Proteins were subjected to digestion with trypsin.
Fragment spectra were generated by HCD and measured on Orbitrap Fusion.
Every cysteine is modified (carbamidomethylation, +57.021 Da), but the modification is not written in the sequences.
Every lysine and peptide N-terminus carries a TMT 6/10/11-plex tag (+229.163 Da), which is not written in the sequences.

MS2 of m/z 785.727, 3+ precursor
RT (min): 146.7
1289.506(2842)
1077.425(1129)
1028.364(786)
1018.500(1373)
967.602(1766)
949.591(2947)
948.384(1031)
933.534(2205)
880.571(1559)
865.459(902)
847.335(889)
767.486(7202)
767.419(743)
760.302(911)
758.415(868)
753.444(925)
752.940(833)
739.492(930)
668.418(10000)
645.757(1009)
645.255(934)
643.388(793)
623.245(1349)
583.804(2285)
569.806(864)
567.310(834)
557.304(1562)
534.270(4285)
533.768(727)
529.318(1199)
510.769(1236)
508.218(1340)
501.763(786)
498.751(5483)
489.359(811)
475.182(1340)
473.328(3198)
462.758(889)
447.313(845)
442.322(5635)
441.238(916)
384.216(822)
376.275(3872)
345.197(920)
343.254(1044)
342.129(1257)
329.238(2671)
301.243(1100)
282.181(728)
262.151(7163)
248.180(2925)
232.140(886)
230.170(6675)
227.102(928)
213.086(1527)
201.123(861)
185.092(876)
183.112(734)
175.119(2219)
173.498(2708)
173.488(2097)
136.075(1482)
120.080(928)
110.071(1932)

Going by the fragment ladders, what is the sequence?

Since the precursor at m/z 785.727 has charge 3+, its neutral mass is 2354.159 Da.

y series, read from the C-terminus, starting from water plus a proton (19.018):
y1 175.119: +156.101 = R
y2 262.151: +87.032 = S
y4 508.218: +246.067 = tentatively D + M, order unknown
y5 623.245: +115.027 = D
y6 760.302: +137.057 = H
y7 847.335: +87.033 = S
y8 948.384: +101.049 = T
y9 1077.425: +129.041 = E
y11 1289.506: +212.081 = tentatively D + P, order unknown
Step from the last y ion to MH+: 1065.66 = a gap, not read here

The b ions, taken from the N-terminus, build up from a proton (1.007):
b1 329.238: +328.231 = V with the terminal +229.16
b2 442.322: +113.084 = L/I
b4 668.418: +226.096 = tentatively E + P, order unknown
b5 767.486: +99.068 = V
b6 880.571: +113.085 = L/I
b7 967.602: +87.031 = S

Joining the ladders at b 967.602 and y 1289.506: 99.07 = V

These steps get as far as VL[226.096 Da]VLSV[212.081 Da]ETSHD[246.067 Da]SR, leaving the gaps open. Leu and Ile weigh the same, so both are written L.

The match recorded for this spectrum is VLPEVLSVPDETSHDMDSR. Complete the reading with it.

226.096 Da is PE, whose residues add up to 226.095.
212.081 Da is PD, whose residues add up to 212.080.
246.067 Da is MD, whose residues add up to 246.067.
The peptide's calculated mass is 2354.163 Da.

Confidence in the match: 99%
Peak assignments:
ion	m/z
y1	175.12
y2	262.15
y4	508.22
y5	623.25
y6	760.30
y7	847.34
y8	948.38
y9	1077.43
y11	1289.51
y11^2+	645.26
b1	329.24
b2	442.32
b4	668.42
b5	767.49
b6	880.57
b7	967.60
b7-18	949.59
a1	301.24
a5	739.49
internal LS-18	183.11
internal PD-28	185.09
internal LS	201.12
internal PD	213.09
internal PE	227.10
internal PDE	342.13
immonium H	110.07
tag ion	230.17
y11^2+ isotope	645.76